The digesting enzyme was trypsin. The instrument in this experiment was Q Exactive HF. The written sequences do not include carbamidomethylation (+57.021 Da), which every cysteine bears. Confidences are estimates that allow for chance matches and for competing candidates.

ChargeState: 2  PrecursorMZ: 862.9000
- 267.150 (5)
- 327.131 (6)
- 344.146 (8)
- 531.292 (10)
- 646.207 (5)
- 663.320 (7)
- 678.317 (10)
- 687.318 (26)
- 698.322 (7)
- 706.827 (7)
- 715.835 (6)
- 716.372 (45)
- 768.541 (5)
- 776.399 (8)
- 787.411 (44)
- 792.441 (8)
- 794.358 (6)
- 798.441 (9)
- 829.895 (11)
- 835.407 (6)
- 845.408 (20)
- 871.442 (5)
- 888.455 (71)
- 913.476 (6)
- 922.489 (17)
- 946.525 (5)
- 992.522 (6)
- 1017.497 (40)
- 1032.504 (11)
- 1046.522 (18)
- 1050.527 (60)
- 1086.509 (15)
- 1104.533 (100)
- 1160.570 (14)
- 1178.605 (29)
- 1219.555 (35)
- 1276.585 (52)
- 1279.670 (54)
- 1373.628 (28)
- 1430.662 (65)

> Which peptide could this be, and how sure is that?
FFGPGDSETAGQGEGLR
Confidence: confident, 99%

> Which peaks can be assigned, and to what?
267.150 -> a2, 327.131 -> internal-GPGD, 531.292 -> y5, 678.317 -> y14-H2O++, 687.318 -> y14++, 706.827 -> y15-H2O++, 715.835 -> y15++, 716.372 -> y7, 787.411 -> y8, 871.442 -> y9-NH3, 888.455 -> y9, 1017.497 -> y10, 1086.509 -> y11-H2O, 1104.533 -> y11, 1219.555 -> y12, 1276.585 -> y13, 1373.628 -> y14, 1430.662 -> y15

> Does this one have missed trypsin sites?
The peptide contains none.